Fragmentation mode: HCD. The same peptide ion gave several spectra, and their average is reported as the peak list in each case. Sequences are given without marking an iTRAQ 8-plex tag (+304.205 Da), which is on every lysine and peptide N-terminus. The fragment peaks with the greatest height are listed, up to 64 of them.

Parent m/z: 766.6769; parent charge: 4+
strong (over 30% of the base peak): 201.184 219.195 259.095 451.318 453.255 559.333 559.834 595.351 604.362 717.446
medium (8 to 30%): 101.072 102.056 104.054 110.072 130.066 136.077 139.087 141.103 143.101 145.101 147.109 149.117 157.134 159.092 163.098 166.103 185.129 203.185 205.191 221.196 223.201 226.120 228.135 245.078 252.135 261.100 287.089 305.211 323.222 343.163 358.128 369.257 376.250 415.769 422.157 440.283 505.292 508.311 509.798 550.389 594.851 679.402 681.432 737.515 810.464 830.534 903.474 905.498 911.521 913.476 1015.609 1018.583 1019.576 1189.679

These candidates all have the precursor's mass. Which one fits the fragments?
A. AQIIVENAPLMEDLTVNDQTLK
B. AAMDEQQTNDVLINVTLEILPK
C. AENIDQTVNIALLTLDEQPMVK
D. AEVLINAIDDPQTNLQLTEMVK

D; AEVLINAIDDPQTNLQLTEMVK. The b and y ion matches total 2 for A, 2 for B, 5 for C and 11 for D.

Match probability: 0.99
Peak labels: 101.072 immonium Q; 102.056 immonium E; 104.054 immonium M; 305.211 cleaved tag; 376.250 b1; 440.283 int(VLIN); 451.318 y1; 505.292 b2; 550.389 y2; 604.362 b3; 681.432 y3; 717.446 b4; 810.464 y4; 830.534 b5; 911.521 y5; 1015.609 b7